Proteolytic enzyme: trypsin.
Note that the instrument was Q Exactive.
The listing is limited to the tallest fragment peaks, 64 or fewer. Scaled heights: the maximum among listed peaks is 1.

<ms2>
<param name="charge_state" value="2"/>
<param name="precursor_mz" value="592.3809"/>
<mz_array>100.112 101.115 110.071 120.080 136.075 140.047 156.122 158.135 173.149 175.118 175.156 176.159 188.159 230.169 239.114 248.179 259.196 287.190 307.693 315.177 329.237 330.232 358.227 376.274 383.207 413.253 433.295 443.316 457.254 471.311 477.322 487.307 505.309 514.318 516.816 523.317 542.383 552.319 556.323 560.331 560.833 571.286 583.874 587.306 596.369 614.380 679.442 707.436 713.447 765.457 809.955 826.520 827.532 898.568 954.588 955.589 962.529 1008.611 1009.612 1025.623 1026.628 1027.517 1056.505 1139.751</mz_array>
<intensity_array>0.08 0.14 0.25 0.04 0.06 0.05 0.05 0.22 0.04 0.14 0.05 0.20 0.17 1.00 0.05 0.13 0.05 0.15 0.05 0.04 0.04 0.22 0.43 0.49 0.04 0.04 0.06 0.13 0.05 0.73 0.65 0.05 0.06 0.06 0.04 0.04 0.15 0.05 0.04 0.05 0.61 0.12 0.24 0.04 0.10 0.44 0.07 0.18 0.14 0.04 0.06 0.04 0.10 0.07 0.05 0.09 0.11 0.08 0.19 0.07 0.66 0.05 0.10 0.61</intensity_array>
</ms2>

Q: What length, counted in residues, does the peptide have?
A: It contains 7 residues.

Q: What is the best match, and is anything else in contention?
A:
  (tmt)-GALVHTK(tmt) [99%]

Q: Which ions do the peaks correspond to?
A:
| m/z | ion |
|---|---|
| 376.27 | y1 |
| 477.32 | y2 |
| 614.38 | y3 |
| 713.45 | y4 |
| 287.19 | b1 |
| 358.23 | b2 |
| 471.31 | b3 |
| 707.44 | b5 |
| 596.37 | y3-H2O |
| 259.20 | a1 |
| 330.23 | a2 |
| 443.32 | a3 |
| 679.44 | a5 |
| 110.07 | Imm-H |
| 230.17 | whole tag |

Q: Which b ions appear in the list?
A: b1, b2, b3 and b5.

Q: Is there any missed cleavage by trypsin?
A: No site was missed.

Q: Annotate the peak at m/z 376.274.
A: Peak m/z 376.274 -> y1: the last residue (K), charge 1+.

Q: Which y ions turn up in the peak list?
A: y1, y2, y3 and y4.